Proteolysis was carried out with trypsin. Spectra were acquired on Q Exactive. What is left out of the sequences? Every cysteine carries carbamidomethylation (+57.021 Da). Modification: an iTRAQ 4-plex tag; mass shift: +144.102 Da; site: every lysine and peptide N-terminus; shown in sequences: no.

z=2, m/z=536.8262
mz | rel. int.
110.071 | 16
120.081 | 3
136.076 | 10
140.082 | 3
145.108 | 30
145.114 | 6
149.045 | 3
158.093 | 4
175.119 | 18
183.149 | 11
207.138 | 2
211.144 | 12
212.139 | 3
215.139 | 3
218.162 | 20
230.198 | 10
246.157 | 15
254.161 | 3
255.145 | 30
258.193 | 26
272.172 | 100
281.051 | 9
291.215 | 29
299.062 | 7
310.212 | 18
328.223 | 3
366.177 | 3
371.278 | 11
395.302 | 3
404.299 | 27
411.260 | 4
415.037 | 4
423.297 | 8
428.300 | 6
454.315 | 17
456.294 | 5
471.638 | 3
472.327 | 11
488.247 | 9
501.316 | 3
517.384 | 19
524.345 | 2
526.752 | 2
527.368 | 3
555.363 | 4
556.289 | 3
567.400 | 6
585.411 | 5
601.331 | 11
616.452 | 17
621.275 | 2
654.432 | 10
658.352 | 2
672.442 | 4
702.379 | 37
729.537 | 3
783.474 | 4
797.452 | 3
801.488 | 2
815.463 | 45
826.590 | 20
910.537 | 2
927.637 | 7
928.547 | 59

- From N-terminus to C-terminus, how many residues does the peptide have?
  The peptide has 8 residues.

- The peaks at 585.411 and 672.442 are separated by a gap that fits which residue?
  Spacing 87.031 -> serine (S), residue mass 87.032.

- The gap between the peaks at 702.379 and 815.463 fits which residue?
  A residue mass of 113.084, that of leucine or isoleucine (L/I), matches the observed gap of 113.084.

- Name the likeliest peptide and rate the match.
  LITLSEPR
Confidence: very high
Alternative assignments: none found

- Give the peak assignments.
  intact tag = 145.11, y1-NH3 = 158.09, y1 = 175.12, int. IT = 215.14, a1 = 230.20, y2-H2O = 254.16, y2-NH3 = 255.15, b1 = 258.19, y2 = 272.17, int. ITL-H2O = 310.21, int. ITL = 328.22, b2 = 371.28, b3-H2O = 454.32, b3 = 472.33, y4 = 488.25, b4-H2O = 567.40, b4 = 585.41, y5 = 601.33, b5-H2O = 654.43, b5 = 672.44, y6 = 702.38, b6-H2O = 783.47, y7-H2O = 797.45, b6 = 801.49, y7 = 815.46

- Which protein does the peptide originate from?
  Succinyl-CoA:3-ketoacid coenzyme A transferase 2A, mitochondrial (Oxct2a, Q9JJN4), residues 180 to 187 (not unique: other genes encoding it, 1).

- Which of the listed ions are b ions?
  b1, b2, b3, b4, b5 and b6.

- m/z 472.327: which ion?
  It is b3 at m/z 472.327: the first 3 residues (LIT), charge 1+.